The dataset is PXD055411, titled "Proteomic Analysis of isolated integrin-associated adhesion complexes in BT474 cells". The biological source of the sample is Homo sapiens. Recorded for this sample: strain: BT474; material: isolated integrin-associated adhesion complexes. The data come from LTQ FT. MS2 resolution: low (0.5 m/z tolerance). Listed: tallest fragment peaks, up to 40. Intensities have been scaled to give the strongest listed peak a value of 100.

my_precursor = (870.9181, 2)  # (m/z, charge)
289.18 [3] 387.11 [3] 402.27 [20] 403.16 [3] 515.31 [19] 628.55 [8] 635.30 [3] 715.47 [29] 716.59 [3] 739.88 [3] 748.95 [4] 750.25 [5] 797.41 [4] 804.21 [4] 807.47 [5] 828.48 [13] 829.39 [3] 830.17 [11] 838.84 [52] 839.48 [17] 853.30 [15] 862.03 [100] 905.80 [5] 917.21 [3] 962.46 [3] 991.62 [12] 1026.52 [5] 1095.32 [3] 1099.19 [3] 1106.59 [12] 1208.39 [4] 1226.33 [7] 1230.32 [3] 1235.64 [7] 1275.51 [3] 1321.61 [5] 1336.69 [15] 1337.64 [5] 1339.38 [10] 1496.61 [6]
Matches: unassigned
Observed mass: 1739.822 Da